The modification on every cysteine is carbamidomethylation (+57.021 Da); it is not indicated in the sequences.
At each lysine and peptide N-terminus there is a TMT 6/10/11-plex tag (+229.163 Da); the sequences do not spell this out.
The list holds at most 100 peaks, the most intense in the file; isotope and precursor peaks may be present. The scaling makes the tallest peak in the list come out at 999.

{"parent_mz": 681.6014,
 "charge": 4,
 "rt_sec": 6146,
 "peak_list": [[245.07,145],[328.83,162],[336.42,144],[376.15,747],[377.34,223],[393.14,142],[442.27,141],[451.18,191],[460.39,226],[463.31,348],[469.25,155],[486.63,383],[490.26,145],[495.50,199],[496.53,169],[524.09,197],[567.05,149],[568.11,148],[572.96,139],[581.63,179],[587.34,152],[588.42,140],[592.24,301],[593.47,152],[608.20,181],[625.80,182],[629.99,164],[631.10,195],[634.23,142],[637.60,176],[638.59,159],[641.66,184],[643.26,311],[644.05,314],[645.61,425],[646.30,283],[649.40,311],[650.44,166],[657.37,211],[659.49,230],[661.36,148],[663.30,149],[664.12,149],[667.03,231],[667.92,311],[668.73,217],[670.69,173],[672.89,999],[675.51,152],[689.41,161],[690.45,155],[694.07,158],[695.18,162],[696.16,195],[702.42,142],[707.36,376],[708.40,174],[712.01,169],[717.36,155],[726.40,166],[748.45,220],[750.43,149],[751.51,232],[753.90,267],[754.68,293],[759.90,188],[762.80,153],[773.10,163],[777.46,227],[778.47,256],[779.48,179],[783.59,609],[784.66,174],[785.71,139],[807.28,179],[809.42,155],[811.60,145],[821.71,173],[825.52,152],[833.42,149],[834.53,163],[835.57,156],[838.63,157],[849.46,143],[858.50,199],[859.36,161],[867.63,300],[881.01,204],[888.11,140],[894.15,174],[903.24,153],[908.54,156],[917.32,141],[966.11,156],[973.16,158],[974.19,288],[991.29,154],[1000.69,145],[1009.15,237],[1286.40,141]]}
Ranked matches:
1. LVTM(+15.99)QTAGNEVELENAADESK (very high)
Modified residues: oxidation on M4; Molecular formula: C108[13C]8H193N27[15N]2O43S; Mass error: +1.0 ppm; Share of listed intensity explained: 21%; Precursor neutral mass: 2722.376 Da; Order not fixed by the main ion series: L1-V2, T3-T6, G8-E10, L13-E14
Fragment assignments: 376.15 y1, 645.61 b10 2+, 707.36 y4, 463.31 y2, 667.92 y10 2+, 592.24 y3, 867.63 y14 2+, 778.47 y5, 377.34 y1 M+1, 881.01 b14 2+, 759.90 b12 2+, 708.40 y4 M+1, 717.36 y11 2+, 903.24 y15 2+, 849.46 y6, 442.27 b2

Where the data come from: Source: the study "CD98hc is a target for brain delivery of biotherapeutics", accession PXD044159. In terms of species, the sample is from Homo sapiens. The digest was prepared with trypsin. Peptides were fragmented with CID and the spectra were recorded on Orbitrap Fusion. The fragment scans are low resolution (about ±0.5 m/z).